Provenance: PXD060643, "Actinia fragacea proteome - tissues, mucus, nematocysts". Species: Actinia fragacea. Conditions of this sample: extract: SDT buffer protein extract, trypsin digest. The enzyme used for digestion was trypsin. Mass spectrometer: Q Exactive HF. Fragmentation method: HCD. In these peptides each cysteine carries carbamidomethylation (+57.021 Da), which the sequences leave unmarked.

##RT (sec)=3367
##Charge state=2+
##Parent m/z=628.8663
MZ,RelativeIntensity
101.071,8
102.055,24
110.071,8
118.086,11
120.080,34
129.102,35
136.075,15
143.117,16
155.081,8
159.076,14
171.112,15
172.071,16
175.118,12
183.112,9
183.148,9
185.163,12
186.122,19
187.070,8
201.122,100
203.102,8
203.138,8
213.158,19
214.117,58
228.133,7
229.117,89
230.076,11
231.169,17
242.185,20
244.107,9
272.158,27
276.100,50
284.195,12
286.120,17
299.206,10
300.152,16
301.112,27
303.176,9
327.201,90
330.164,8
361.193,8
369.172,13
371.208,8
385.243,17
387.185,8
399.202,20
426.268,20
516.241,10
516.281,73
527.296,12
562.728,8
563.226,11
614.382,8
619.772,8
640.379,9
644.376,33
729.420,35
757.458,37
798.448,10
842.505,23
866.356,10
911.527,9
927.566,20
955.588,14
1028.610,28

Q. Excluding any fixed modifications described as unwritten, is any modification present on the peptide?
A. None.

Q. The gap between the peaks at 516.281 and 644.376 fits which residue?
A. Gap 128.095: lysine (K), residue mass 128.095.

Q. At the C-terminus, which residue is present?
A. The residue is valine (V).

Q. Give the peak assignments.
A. y1 at 118.086 | y2 at 231.169 | y5 at 516.281 | y6 at 644.376 | y7 at 757.458 | y9 at 927.566 | y10 at 1028.610 | b2 at 229.117 | b3 at 330.164 | b4 at 387.185 | y2-H2O at 213.158 | b4-H2O at 369.172 | a2 at 201.122 | TGI internal at 272.158 | GIL internal at 284.195 | PGM internal at 286.120 | TGIL internal at 385.243 | PGML internal at 399.202 | Imm-E at 102.055

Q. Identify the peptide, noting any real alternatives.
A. VETGILKPGMLV (99%)

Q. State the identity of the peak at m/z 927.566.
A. m/z 927.566 corresponds to y9, i.e. the last 9 residues (GILKPGMLV), charge 1+.

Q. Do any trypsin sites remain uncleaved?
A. Zero missed sites.